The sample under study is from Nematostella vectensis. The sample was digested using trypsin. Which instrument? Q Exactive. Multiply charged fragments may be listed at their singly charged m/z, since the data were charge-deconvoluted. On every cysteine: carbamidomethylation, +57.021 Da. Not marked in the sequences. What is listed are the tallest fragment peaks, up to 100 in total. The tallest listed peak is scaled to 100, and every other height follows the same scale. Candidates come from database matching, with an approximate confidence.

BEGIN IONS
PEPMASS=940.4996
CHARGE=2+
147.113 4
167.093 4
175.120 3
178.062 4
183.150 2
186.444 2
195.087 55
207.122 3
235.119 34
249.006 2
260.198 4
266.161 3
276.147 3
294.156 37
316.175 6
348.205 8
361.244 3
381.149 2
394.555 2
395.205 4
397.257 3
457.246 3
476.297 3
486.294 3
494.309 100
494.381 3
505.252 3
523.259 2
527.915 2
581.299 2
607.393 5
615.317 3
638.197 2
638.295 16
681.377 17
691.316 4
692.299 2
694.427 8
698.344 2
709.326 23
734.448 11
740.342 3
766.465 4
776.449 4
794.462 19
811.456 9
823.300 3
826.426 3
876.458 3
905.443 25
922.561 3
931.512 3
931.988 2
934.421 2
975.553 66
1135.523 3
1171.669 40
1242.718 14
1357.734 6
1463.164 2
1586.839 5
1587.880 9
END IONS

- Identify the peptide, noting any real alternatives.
  #1 GHVTQDAPVPGSPLYTIK: 99%

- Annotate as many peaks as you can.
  {"y1 +K": 147.113, "y2 +I": 260.198, "y3 +T": 361.244, "y6 +PLY": 734.448, "y9 +PGS": 975.553, "y11 +PV": 1171.669, "y12 +A": 1242.718, "y13 +D": 1357.734, "y15 +TQ": 1586.839, "b2 +GH": 195.087, "b3 +V": 294.156, "b4 +T": 395.205, "b5 +Q": 523.259, "b6 +D": 638.295, "b7 +A": 709.326, "b9 +PV": 905.443, "b3-H2O": 276.147, "b5-H2O": 505.252, "b7-H2O": 691.316, "b7-NH3": 692.299, "a2": 167.093, "a3": 266.161, "prec-NH3++": 931.988, "internal-PGSPLY": 615.317}

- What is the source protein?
  116 kDa U5 small nuclear ribonucleoprotein component (NEMVEDRAFT_v1g189775, A7SGZ8), residues 858 to 875.

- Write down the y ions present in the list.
  y1, y2, y3, y6, y9, y11, y12, y13 and y15.

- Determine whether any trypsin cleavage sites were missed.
  None were missed.

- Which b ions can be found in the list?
  b2, b3, b4, b5, b6, b7 and b9.